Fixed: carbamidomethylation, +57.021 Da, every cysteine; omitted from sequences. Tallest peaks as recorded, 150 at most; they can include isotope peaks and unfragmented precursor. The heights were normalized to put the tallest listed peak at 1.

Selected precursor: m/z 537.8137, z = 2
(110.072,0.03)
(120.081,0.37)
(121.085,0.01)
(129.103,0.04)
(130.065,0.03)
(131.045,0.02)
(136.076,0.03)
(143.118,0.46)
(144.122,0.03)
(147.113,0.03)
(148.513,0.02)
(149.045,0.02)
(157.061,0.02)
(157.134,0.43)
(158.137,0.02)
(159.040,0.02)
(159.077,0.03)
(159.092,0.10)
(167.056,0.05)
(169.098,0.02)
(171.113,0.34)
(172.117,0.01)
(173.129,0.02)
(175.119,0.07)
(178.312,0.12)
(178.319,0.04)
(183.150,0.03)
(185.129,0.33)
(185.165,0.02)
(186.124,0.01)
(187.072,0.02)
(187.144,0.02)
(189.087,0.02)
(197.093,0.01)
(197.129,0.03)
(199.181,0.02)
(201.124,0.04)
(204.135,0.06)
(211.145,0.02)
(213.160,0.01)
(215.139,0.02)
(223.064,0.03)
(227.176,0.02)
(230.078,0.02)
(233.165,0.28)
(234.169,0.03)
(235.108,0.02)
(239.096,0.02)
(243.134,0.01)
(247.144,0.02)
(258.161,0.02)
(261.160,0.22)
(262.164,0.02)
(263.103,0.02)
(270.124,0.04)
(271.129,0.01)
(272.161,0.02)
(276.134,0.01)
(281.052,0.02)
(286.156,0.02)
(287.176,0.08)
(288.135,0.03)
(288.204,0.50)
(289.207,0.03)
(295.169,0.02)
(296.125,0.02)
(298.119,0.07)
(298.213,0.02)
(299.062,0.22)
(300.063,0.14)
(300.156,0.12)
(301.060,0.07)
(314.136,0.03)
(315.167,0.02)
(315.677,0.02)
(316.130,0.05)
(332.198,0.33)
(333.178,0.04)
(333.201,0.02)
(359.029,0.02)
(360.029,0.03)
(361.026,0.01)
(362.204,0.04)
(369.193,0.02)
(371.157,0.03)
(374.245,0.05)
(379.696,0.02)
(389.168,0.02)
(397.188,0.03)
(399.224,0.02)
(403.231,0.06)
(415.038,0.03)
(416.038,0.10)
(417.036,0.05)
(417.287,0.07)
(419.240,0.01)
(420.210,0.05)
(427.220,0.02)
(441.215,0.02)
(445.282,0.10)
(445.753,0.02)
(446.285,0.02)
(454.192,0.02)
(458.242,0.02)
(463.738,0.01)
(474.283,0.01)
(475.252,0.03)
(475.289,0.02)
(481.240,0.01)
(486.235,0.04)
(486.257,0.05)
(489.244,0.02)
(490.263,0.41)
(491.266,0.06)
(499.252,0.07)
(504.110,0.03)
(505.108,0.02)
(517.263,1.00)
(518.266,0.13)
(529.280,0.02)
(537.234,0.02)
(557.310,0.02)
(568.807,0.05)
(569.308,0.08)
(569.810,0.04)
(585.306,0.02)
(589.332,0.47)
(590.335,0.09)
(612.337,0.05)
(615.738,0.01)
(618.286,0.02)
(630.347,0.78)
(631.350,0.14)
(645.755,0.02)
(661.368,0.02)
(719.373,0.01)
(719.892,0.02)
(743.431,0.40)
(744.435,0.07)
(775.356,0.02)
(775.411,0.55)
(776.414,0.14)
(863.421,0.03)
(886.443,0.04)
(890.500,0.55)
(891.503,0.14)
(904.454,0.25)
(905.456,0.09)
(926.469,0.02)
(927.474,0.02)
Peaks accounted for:
imm(F)	120.081
imm(F) iso1	121.085
y1-H2O	129.103
y1	147.113
a2	157.134
a2 iso1	158.137
EG-CO internal	159.077
LP-CO internal	183.150
b2	185.129
y2-H2O	186.124
EG internal	187.072
IL-CO internal	199.181
y2	204.135
LP internal	211.145
IL internal	227.176
LF-CO internal	233.165
LF-CO internal iso1	234.169
LF internal	261.160
LF internal iso1	262.164
PSE-H2O internal	296.125
PSE internal	314.136
y3-H2O	315.167
y6(2+)	315.677
b3	332.198
y3	333.178
b3 iso1	333.201
PSEG internal	371.157
LFI internal	374.245
a4	417.287
y4	420.210
LPSE internal	427.220
b4	445.282
y8(2+)	445.753
b4 iso1	446.285
y5-H2O	499.252
y5	517.263
y5 iso1	518.266
y6-H2O	612.337
y6	630.347
y6 iso1	631.350
y7	743.431
y7 iso1	744.435
y8	890.500
y8 iso1	891.503
Peptide: ALFILPSEGK - confident
Monoisotopic mass: 1073.6121 Da; Mass error: +0.7 ppm; Intensity explained: 48%; Bonds covered: 8 of 9; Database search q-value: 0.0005; Protein match: Plasma serine protease inhibitor (SERPINA5, P05154); Order not fixed by the main ion series: A1-L2

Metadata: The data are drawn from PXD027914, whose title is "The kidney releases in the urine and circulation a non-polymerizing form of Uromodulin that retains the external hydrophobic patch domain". Sample from Homo sapiens. Sample details: method: Orbitrap Fusion Lumos, trypsin digest, EThcD. The proteins underwent trypsin digestion. Peptides were fragmented with HCD.